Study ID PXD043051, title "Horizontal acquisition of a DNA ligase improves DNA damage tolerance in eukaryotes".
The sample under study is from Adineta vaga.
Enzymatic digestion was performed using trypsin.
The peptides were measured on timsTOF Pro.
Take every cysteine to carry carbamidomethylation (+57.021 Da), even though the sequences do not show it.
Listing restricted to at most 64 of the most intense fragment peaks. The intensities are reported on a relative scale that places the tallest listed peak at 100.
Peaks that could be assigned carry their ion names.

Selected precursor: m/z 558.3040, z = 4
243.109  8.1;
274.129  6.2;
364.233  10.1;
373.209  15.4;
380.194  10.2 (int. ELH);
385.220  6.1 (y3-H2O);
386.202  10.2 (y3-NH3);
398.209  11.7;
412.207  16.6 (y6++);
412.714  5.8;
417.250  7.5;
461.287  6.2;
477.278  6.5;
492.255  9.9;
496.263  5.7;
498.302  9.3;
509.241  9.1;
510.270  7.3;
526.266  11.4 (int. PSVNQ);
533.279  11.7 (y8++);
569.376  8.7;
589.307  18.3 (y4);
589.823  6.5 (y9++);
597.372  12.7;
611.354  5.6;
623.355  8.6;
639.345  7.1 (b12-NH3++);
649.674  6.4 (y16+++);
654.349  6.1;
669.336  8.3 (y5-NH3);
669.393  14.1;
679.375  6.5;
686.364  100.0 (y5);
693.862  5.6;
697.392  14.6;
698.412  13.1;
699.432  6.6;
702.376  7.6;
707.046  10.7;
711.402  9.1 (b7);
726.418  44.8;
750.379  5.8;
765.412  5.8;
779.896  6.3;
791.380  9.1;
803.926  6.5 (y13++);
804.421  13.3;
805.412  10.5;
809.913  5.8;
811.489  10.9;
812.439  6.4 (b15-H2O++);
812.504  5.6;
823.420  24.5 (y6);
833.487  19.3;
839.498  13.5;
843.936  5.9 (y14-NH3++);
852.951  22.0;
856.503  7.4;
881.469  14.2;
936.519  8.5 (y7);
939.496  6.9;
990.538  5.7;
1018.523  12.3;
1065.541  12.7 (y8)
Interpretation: LGLDKPSVNQIELHPWQQK
Est. probability: 0.99
Formula: C101H160N28O29 | Theoretical neutral mass: 2229.1906 Da | Intensity explained: 38% | Precursor neutral mass: 2229.187 Da
Another precursor seems to contribute: LREVVELPLLHPEK (3+, m/z 558.00): y3 373.209, b4 498.302, y4 510.270, b5 597.372, y5 623.355, b6 726.418, y7 833.487, b7 839.498